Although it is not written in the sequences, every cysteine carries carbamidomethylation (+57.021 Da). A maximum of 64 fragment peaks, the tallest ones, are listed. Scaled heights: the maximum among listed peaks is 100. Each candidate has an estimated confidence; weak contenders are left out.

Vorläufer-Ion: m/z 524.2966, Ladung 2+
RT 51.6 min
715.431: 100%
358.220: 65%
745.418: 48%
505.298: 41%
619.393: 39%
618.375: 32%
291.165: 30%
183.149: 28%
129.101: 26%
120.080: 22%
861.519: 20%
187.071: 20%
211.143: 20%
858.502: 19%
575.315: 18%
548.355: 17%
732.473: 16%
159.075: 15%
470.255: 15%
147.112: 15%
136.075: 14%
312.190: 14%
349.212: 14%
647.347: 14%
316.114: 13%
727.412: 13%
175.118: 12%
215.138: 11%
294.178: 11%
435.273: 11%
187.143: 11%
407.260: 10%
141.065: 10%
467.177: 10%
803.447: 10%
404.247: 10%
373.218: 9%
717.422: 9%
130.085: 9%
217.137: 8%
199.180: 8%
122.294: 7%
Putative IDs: {"GEELALFLR": "secure, 99%"}
Modified residues: none
Monoisotopic mass: 1046.5760 Da
Precursor error: +2.5 ppm
Matched intensity: 22%
Bonds covered: 6 of 8
Precursor neutral mass: 1046.579 Da
Peak assignments: 120.080 [imm. F] | 159.075 [a2] | 175.118 [y1] | 187.071 [b2] | 316.114 [b3] | 435.273 [y3] | 548.355 [y4] | 619.393 [y5] | 732.473 [y6] | 861.519 [y7]

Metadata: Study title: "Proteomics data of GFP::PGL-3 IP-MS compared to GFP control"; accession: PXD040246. The sample was taken from Caenorhabditis elegans. The sample: material: embryos; treatment: heat stress (26 °C); extract: GFP-Trap immunoprecipitation. enzyme=trypsin. The measurements used Orbitrap Exploris 480 as the mass spectrometer and HCD for fragmentation.